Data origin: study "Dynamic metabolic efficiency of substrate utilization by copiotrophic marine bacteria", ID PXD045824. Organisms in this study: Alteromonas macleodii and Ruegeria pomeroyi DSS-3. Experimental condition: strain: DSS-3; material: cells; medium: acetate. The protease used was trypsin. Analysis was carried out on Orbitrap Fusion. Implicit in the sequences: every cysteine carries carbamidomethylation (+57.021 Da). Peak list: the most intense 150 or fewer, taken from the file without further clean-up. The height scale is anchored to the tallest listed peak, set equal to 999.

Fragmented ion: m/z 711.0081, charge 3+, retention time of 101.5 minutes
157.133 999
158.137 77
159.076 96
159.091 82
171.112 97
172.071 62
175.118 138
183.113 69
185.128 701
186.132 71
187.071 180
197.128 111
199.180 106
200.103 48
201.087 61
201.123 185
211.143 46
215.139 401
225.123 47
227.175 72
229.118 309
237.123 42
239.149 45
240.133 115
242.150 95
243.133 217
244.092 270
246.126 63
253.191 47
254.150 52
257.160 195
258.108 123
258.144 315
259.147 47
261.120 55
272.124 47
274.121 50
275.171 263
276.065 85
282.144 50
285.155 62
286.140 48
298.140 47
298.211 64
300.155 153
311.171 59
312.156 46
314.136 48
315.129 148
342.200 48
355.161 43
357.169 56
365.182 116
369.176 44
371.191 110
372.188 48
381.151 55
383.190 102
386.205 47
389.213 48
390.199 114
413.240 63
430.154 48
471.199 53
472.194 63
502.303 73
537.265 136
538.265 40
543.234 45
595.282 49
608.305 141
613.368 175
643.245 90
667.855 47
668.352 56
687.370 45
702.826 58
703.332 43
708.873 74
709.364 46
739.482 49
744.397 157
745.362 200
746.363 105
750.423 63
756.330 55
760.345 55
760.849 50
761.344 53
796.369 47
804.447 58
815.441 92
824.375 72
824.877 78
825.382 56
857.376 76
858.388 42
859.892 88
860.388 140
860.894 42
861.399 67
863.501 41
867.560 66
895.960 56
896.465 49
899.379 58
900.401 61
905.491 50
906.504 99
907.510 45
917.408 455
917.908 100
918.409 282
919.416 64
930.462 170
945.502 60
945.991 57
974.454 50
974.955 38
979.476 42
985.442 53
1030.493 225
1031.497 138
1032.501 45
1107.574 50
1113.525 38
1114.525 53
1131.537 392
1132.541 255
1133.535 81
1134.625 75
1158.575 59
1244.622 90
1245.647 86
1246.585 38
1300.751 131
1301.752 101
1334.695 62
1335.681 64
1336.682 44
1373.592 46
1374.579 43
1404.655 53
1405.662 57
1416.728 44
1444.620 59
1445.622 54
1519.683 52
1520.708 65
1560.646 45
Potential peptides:
1. ALLDAGADCLTLGDHAFDQK, 0.99
PTMs: only the fixed ones | Molecular formula: C91H143N25O32S | Calculated mass: 2130.0052 Da | Precursor mass error: -1.3 ppm | Intensity explained: 60% | Backbone bonds with an ion: 16 of 19 | Protein: Ser/Thr protein phosphatase family protein (SPO2953, Q5LP95) | Protein positions: 54-73 | Taxon: Ruegeria pomeroyi | Measured neutral mass: 2130.002 Da | Order not shown by the fragments: A1-L2, G6-A7, Q19-K20
Identified fragments:
y2 +QK 275.171
y3 +D 390.199
y4 +F 537.265
y5 +A 608.305
y6 +H 745.362
y7 +D 860.388
y8 +G 917.408
y9 +L 1030.493
y10 +T 1131.537
y11 +L 1244.622
y12 +C 1404.655
y12^2 702.826
y13 +D 1519.683
y13^2 760.345
y15^2 +GA 824.375
y16^2 +A 859.892
b2 +AL 185.128
b3 +L 298.211
b4 +D 413.240
y2-18 257.160
y2-17 258.144
y3-18 372.188
y10-18 1113.525
a2 157.133
int DA-28 159.076
int LG 171.112
int DA 187.071
int LT-18 197.128
int LL-28 199.180
int AGA 200.103
int LD-28 201.123
int LT 215.139
int LL 227.175
int LD 229.118
int DQ 244.092
int CL-28 246.126
int CL 274.121
int DC 276.065
int LGD 286.140
int DAGA 315.129
int LLD 342.200
int GDHA 381.151
int DHAF 471.199
a2 isotope 158.137
b2 isotope 186.132
y2-17 isotope 259.147
y4 isotope 538.265
y12^2 isotope 703.332
y6 isotope 746.363
y13^2 isotope 760.849
y13^2 2nd isotope 761.344
y15^2 isotope 824.877
y15^2 2nd isotope 825.382
y7 isotope 861.399
y8 isotope 918.409
y8 2nd isotope 919.416
y9 isotope 1031.497
y9 2nd isotope 1032.501
y10 isotope 1132.541
y10 2nd isotope 1133.535
y12 isotope 1405.662
Further peaks fit a co-eluting peptide: EIGTVEGIAEGDVLHPLQQK/3 at m/z 711.71, with b2 243.133, b3 300.155, y5 613.368, y6 750.423, y10 1134.625, y12 1334.695